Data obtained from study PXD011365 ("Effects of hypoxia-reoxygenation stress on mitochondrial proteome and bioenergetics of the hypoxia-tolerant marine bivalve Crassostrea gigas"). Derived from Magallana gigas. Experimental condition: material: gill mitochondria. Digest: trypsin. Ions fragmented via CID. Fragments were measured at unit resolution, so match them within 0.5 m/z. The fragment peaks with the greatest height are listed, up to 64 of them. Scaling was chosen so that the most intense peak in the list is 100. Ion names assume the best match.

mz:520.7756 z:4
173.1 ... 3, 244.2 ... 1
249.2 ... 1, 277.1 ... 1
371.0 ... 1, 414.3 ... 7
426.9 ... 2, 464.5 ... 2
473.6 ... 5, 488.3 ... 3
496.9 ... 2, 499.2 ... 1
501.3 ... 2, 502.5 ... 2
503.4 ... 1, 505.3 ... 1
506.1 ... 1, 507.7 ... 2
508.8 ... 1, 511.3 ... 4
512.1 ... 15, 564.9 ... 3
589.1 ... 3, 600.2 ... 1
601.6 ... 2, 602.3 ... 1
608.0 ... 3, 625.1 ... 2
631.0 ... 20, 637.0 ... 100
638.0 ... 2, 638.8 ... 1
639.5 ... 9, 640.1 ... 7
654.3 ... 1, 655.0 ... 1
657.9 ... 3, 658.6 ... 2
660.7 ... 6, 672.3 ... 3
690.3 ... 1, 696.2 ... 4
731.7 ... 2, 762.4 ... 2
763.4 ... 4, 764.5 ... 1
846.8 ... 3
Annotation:
y(17)^3 637.0
y(11)^2 639.5
y(12)^2 696.2
b(7)-18 672.3
b(2) 173.1
y(10)^2 589.1
y(15)^2 846.8
y(13)^2 731.7
Top candidate: TASETEAITNKTQTEVTKK (0.90)
PTMs: none | Precursor error: +1.8 ppm | Backbone bonds with an ion: 6 of 18 | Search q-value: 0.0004 | Neutral mass: 2079.073 Da | Stretches of unproven order: T1-A2, S3-E4, T5-E6, N10-K19